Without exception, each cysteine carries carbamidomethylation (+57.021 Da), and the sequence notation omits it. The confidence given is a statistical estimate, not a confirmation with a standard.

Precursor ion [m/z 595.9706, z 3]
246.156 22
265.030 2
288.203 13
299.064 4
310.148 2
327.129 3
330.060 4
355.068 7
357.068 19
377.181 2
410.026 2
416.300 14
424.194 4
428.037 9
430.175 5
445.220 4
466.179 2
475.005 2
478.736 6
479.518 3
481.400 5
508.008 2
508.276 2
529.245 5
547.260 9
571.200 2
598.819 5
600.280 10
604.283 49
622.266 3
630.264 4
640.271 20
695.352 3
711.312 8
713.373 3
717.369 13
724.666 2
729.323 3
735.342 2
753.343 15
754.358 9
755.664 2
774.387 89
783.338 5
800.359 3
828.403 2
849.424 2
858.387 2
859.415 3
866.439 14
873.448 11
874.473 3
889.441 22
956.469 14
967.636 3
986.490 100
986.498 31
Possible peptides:
1) EAPSMNVALVGLGWDAR, 0.99
Formula: C78H124N22O24S
Monoisotopic mass: 1784.8880 Da
Mass error: +1.1 ppm
Explained intensity: 38%
Cleavages seen: 8 of 16
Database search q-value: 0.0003
Precursor neutral mass: 1784.890 Da
Peak identities:
774.387,y7
604.283,y5
246.156,y2
717.369,y6
873.448,y8
600.280,internal-PSMNVA
547.260,y4
711.312,b7-18
529.245,internal-PSMNV
783.338,b8-17
430.175,internal-PSMN
800.359,b8
729.323,b7

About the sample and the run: Runs appear to be phosphoproteomic analyses (HAMMOC phosphopeptide enrichment) of Klebsiella pneumoniae and a magA-related sample. Protease used: trypsin.